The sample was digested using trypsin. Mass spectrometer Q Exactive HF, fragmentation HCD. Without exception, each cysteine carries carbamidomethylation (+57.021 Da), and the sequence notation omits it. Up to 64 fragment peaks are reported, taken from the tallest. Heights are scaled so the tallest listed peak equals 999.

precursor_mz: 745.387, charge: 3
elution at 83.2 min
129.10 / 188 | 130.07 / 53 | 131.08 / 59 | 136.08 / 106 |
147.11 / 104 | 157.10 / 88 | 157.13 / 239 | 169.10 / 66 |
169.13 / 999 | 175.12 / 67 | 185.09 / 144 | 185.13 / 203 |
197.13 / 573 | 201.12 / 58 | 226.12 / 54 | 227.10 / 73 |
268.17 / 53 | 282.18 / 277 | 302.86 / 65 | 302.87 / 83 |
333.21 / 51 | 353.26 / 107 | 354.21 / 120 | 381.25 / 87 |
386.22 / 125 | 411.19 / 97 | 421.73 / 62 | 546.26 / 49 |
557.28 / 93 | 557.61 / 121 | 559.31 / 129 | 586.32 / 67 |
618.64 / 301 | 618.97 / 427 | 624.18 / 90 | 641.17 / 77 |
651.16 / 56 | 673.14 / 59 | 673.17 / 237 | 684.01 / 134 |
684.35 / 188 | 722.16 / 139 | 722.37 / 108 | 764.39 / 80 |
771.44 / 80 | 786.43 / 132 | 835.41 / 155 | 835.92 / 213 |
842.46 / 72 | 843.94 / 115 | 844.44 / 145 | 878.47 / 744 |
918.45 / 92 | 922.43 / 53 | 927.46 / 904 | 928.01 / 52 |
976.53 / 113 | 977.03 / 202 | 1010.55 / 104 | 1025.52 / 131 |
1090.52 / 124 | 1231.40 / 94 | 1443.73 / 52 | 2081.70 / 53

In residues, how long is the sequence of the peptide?
The peptide is 21 residues long.

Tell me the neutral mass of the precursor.
Multiplying (m/z − 1.00728) by 3 gives a neutral mass of 2233.139 Da.

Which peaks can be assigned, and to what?
147.11: y1
333.21: y3
559.31: y5
922.43: y8
1090.52: y10
1443.73: y13
722.37: y13++
835.41: y15++
927.46: y17++
1025.52: y19++
684.01: y19+++
185.13: b2
282.18: b3
381.25: b4
129.10: y1-H2O
786.43: y15-H3PO4++
878.47: y17-H3PO4++
918.45: y17-H2O++
928.01: y18-H3PO4++
976.53: y19-H3PO4++
157.13: a2
353.26: a4
268.17: APV internal
354.21: PQK internal
411.19: PSPE internal
684.35: y19+++ isotope
835.92: y15++ isotope
977.03: y19-H3PO4++ isotope

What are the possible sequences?
LAPVPSPEPQKPAPVS[Phospho]PESVK (prob. 99%)